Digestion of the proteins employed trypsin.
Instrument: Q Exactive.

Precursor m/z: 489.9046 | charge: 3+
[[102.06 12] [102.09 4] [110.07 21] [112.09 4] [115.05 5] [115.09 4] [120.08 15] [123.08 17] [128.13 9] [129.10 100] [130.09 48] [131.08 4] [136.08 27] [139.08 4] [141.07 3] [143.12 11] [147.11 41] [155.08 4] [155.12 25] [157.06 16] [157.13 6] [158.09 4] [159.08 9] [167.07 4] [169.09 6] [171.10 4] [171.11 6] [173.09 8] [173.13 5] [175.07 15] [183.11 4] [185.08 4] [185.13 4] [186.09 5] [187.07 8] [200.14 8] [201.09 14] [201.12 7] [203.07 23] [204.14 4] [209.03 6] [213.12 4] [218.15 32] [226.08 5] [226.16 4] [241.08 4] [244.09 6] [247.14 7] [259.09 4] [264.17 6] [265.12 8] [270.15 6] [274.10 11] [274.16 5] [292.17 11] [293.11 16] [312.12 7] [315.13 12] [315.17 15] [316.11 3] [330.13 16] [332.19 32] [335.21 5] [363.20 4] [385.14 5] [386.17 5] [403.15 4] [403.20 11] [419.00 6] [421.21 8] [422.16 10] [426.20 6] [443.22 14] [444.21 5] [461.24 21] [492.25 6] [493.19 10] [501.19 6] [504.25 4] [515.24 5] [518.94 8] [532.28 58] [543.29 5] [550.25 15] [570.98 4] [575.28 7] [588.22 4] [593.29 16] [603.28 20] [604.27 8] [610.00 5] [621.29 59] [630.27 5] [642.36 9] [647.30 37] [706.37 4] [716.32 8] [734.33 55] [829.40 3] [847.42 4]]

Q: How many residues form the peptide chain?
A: 13 residues in total.

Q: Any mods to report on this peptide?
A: No, nothing to report.

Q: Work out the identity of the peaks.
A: 147.11: y_1; 218.15: y_2; 332.19: y_3; 461.24: y_4; 532.28: y_5; 647.30: y_6; 734.33: y_7; 847.42: y_8; 292.17: b_2; 421.21: b_3; 550.25: b_4; 621.29: b_5; 129.10: y_1-H2O; 130.09: y_1-NH3; 200.14: y_2-H2O; 201.12: y_2-NH3; 315.17: y_3-NH3; 443.22: y_4-H2O; 444.21: y_4-NH3; 515.24: y_5-NH3; 630.27: y_6-NH3; 716.32: y_7-H2O; 274.16: b_2-H2O; 403.20: b_3-H2O; 603.28: b_5-H2O; 604.27: b_5-NH3; 264.17: a_2; 593.29: a_5; 157.13: int. AL-CO; 158.09: int. NA-CO; 159.08: int. DA-CO; 173.09: int. EA-CO; 175.07: int. SD-CO; 185.13: int. AL; 186.09: int. NA; 187.07: int. DA; 201.09: int. EA; 203.07: int. SD; 226.08: int. EN-H2O; 241.08: int. EE-H2O; 244.09: int. EN; 259.09: int. EE; 265.12: int. YE-CO; 274.10: int. SDA; 293.11: int. YE; 312.12: int. EEA-H2O; 315.13: int. AEN; 316.11: int. DAE; 330.13: int. EEA; 386.17: int. AENA; 403.15: int. SDAE; 422.16: int. YEE; 493.19: int. YEEA; 102.06: immonium E; 136.08: immonium Y

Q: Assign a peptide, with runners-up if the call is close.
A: KYEEALSDAENAK
Match confidence: very strong, 99%

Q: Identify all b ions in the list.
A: b2, b3, b4 and b5.